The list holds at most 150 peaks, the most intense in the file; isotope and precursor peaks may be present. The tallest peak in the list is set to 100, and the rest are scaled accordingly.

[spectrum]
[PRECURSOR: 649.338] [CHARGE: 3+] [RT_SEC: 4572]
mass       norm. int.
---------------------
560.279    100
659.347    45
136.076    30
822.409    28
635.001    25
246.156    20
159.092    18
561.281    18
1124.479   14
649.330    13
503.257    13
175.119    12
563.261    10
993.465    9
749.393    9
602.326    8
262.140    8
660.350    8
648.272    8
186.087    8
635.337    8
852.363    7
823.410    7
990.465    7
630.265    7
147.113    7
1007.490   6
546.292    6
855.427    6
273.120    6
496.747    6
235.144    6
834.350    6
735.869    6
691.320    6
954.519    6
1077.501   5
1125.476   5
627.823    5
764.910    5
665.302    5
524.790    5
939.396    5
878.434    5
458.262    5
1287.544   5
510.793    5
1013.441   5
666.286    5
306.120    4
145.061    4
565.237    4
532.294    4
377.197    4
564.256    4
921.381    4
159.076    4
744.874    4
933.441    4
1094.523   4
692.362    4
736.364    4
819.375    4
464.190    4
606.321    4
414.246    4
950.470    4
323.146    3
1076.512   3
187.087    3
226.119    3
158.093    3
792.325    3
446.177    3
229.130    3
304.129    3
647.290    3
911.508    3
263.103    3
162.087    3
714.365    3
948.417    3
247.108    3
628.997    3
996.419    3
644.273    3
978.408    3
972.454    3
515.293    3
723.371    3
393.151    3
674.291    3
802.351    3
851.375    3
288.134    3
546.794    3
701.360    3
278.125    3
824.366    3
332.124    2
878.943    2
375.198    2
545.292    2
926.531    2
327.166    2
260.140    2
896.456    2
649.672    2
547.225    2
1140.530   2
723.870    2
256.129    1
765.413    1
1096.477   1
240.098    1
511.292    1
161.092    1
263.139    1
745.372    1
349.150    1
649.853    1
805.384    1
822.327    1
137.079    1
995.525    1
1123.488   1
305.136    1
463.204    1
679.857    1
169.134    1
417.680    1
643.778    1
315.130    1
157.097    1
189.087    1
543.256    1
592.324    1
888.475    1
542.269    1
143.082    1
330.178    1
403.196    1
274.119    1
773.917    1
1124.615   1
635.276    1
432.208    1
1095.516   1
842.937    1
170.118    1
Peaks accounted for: 136.076: imm(Y) | 262.140: y(2) | 147.113: y(1) | 546.292: b(9)++ | 855.427: y(7) | 496.747: y(8)++ | 735.869: b(12)-H2O++ | 954.519: b(8) | 627.823: b(10)++ | 458.262: y(4) | 744.874: b(12)++ | 692.362: y(6) | 546.794: b(9)++ isotope | 701.360: b(11)++ | 545.292: y(5) | 745.372: b(12)++ isotope | 137.079: imm(Y) isotope | 842.937: b(14)++
Best candidate: RPEK(carb)VIGMHYFSPVDK
Estimated confidence: speculative, 30%
Close rivals: other (fair, 70%)
Precursor neutral mass: 1944.992 Da

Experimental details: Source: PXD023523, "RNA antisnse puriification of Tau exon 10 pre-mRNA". This sample is of Homo sapiens origin. RNA antisense purification with mass spectrometry (RAP-MS) was used to identify RNA-binding proteins that interact with Tau pre-mRNA around exon 10 in UV-crosslinked SH-SY5Y neuroblastoma cells stably expressing a Tau minigene. Pull-downs with Tau minigene-targeting probes were compared with pull-downs using GAPDH mature mRNA probes as a negative control, two replicates each. The sample: strain: SH-SY5Y; material: cells; genotype: stably expressing Tau minigene; treatment: Tau minigene pre-mRNA probe pull-down; extract: RNA antisense purification after UV crosslinking. Peptides were produced with trypsin as the protease. Spectra from Q Exactive HF, fragmentation method HCD.